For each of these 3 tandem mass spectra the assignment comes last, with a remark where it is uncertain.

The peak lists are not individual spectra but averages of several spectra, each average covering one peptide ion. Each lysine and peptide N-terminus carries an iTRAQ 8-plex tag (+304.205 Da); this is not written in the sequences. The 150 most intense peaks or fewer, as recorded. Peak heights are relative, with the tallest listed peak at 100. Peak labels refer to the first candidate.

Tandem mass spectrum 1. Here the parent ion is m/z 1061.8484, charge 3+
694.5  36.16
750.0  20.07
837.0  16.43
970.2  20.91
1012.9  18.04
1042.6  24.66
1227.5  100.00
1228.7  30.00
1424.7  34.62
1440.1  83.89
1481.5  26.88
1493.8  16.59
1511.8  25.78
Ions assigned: 1227.5 [y9], 694.5 [y4], 1424.7 [b11], 1228.7 [y9 13C], 1511.8 [b12], 970.2 [b17-18^2], 750.0 [y12^2], 1493.8 [b12-18], 837.0 [y14^2]
Potential peptides:
1. TDVSTLDSDVSSSSN[Deamidated]GVSEADMTAAK	60%

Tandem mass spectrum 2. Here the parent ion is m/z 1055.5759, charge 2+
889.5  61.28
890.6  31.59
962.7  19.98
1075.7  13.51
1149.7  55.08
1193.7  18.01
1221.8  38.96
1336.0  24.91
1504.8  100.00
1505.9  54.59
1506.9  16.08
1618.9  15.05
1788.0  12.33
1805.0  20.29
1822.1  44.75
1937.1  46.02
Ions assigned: 1504.8 [y14], 889.5 [y8], 1149.7 [y10], 1505.9 [y14 13C], 1221.8 [b9], 890.6 [y8 13C], 1193.7 [a9]
Potential peptides:
1. STIGGQILFLSGQVDDR	60%

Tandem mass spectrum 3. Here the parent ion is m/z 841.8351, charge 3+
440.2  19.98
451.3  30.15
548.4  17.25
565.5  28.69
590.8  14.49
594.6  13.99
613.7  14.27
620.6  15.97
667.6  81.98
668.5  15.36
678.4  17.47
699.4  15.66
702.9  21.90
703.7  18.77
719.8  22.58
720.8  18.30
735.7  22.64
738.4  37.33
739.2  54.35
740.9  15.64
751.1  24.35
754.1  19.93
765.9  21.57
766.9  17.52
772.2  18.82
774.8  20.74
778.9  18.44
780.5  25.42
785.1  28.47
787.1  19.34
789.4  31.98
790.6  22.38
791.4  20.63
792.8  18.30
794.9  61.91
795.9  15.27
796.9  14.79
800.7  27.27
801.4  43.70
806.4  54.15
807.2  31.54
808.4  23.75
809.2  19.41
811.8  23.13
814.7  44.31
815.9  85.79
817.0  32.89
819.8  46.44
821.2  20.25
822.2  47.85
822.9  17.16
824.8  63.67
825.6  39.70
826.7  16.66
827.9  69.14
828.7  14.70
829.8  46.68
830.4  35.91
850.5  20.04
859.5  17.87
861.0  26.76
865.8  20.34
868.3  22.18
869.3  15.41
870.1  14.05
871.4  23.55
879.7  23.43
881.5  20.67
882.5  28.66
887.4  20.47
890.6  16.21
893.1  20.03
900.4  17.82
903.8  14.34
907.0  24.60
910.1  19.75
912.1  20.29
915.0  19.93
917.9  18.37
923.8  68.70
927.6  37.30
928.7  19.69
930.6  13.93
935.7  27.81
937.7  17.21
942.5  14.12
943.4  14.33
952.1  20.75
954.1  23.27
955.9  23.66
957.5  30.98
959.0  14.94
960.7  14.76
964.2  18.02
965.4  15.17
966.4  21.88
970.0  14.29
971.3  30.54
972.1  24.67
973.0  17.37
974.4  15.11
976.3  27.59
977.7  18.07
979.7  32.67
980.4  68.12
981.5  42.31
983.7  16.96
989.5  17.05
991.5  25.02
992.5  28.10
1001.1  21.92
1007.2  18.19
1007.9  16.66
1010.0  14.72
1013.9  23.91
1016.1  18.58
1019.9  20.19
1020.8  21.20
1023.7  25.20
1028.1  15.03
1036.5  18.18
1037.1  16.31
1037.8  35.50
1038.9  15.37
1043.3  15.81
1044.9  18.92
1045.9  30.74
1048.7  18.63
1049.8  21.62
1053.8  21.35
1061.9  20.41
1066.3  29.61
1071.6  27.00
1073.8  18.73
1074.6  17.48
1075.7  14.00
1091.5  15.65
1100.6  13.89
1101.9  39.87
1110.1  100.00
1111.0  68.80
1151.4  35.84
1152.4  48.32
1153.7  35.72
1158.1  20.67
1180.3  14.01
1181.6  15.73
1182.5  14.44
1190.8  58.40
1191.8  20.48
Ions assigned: 667.6 [b7^2], 923.8 [b12^2], 980.4 [b13^2], 794.9 [b10^2], 1190.8 [y8], 806.4 [y4], 738.4 [b9^2], 451.3 [y1], 565.5 [y2], 935.7 [y5], 879.7 [b3], 1191.8 [y8 13C], 1048.7 [y6], 678.4 [y3], 1037.1 [b14^2]
Potential peptides:
1. AAKPEIDAAIEQLNK	99%
Calculated monoisotopic mass: 2522.4836 Da | Share of listed intensity explained: 16% | Protein: Glycine--tRNA ligase, mitochondrial 1 (At1g29880, O23627) | Location: 73-87

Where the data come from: Organism: Arabidopsis thaliana. The fragmentation method was CID. Fragment m/z values are accurate only to about 0.5.